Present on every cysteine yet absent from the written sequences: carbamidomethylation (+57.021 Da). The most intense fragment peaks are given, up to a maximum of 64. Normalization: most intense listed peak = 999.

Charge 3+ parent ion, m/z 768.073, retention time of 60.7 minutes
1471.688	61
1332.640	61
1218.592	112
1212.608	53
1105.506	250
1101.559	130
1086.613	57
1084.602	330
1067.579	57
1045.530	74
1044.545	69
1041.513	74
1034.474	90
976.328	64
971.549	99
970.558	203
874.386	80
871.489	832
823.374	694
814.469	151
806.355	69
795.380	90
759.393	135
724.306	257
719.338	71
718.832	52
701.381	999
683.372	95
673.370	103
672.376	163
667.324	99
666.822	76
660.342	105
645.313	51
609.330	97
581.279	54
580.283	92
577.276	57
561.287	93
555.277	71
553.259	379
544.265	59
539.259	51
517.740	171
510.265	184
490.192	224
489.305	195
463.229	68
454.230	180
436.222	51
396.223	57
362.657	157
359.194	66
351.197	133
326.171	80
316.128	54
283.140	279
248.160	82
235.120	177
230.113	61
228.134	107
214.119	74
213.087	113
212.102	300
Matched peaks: y2 +TK 248.160 | y4 +LQ 489.305 | y6 +PD 701.381 | y6²⁺ 351.197 | y7 +L 814.469 | y8 +G 871.489 | y9 +V 970.558 | y10 +N 1084.602 | b2 +PH 235.120 | b4 +LD 463.229 | b5 +N 577.276 | b6 +M(ox) 724.306 | b6²⁺ 362.657 | b7 +V 823.374 | b9 +PN 1034.474 | b9²⁺ 517.740 | b10 +A 1105.506 | b10²⁺ 553.259 | b11 +L 1218.592 | b12 +N 1332.640 | b12²⁺ 666.822 | y3-NH3 359.194 | y6-H2O 683.372 | y10-NH3 1067.579 | b7-NH3 806.355 | b10-CH4SO 1041.513 | b14-NH3 1471.688 | a7 795.380 | int(PN) 212.102 | int(PD) 213.087 | int(NV) 214.119 | int(LN) 228.134 | int(QT) 230.113 | int(PNA) 283.140 | int(LPD) 326.171 | int(PNAL) 396.223 | int(PDLQ) 454.230 | int(PNALN) 510.265 | int(PDLQT) 555.277 | b12²⁺+i 667.324
Candidates:
* PHLDNM(ox)VPNALNVGLPDLQTK (prob. 99%)
Formula: C100H164N28O32S
Calculated mass: 2301.1787 Da
Backbone bonds with an ion: 14 of 20
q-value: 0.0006
Source protein: Trinucleotide repeat-containing gene 6B protein (TNRC6B, Q9UPQ9)
Protein positions: 1345-1365
Species: Homo sapiens
Neutral mass: 2301.197 Da

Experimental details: organism=Homo sapiens. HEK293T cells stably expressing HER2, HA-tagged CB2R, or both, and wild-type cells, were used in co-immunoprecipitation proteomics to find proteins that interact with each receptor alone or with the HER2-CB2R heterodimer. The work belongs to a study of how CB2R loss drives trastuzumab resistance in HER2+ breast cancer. The sample: strain: HEK293T; material: cells; genotype: wild type. Digest: trypsin. Instrument: Q Exactive; fragmentation: HCD.